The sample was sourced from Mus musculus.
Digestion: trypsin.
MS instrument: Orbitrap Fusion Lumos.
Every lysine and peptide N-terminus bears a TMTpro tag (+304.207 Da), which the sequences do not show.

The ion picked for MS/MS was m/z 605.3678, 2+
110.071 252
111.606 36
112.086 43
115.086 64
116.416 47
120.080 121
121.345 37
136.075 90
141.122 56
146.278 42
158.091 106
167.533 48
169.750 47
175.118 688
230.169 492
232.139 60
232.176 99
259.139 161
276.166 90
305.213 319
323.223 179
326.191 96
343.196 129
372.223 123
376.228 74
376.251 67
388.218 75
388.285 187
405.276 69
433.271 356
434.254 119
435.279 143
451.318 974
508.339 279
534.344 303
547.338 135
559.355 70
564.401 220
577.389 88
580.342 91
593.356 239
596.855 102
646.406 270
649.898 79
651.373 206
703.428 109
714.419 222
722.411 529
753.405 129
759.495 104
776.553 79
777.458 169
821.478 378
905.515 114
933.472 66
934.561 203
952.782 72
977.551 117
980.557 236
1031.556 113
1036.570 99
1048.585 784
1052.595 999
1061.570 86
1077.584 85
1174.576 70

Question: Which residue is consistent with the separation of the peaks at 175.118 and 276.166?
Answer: It works out to 101.048, which fits threonine (T) (residue mass 101.048).

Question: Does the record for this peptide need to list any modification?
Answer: None to report.

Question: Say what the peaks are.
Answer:
175.12	y1 +R
276.17	y2 +T
559.36	y5 +AVL
777.46	y7 +FA
433.27	b1 +Q
580.34	b2 +F
651.37	b3 +A
722.41	b4 +A
821.48	b5 +V
934.56	b6 +L
158.09	y1-NH3
259.14	y2-NH3
372.22	y3-NH3
405.28	a1
596.86	prec-NH3++
112.09	Imm-R-NH3
120.08	Imm-F
305.21	tag ion

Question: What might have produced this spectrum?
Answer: QFAAVLTR
Posterior probability: 0.99

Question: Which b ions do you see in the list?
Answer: b1, b2, b3, b4, b5 and b6.

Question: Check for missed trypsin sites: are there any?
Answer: None present.

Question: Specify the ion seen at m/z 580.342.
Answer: m/z: 580.342 | Ion: b2 | Description: the first 2 residues (QF), charge 1+

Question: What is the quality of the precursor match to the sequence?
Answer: A theoretical m/z of 605.3674 puts the error at +0.7 ppm.